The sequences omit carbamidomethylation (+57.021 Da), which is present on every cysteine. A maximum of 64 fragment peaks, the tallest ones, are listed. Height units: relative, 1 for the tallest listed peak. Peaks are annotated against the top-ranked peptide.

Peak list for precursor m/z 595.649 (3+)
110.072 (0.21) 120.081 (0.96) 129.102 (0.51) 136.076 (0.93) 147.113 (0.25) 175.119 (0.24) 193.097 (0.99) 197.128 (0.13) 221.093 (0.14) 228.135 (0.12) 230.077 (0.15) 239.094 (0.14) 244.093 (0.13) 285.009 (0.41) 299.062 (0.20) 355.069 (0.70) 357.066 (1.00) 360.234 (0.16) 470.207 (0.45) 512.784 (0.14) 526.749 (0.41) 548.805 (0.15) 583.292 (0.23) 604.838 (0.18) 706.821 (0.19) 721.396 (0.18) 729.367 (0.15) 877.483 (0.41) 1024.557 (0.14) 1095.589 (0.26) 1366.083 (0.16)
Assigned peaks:
| m/z | ion |
|---|---|
| 175.119 | y1 |
| 360.234 | y3 |
| 721.396 | y6 |
| 877.483 | y8 |
| 1024.557 | y9 |
| 512.784 | y9^2 |
| 1095.589 | y10 |
| 604.838 | y11^2 |
| 221.093 | b2 |
| 193.097 | a2 |
| 228.135 | internal-NI |
| 244.093 | internal-EN |
| 120.081 | imm. F |
| 136.076 | imm. Y |
Proposed sequence: GYENILAFGVVFDGKR 99%
Modified residues: none
Matched intensity: 48%
Backbone bonds with an ion: 8 of 15
Residues the ladder does not order: G1-Y2, E3-I5, G9-V10, V11-D13, G14-K15

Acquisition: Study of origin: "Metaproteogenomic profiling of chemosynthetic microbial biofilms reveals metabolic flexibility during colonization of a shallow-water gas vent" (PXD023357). Metaproteogenomic study of filamentous chemosynthetic microbial biofilms at a shallow-water CO2/H2S gas vent, comparing a young biofilm (grown 4 days on glass slides) with an established filament community on rocks. One sample of each stage was analysed by label-free metaproteomics, with metagenomes used for protein identification. Sample details: organism: microbial mat metagenome (Epsilon- and Gammaproteobacteria); material: filamentous microbial biofilm; setting: shallow-water marine gas vent, about 3 m depth; extract: total protein, Laemmli buffer and urea, in-gel trypsin digest; method: label-free nanoLC-MS/MS, C18, Q Exactive HF, data-dependent acquisition. The peptides result from digestion with trypsin.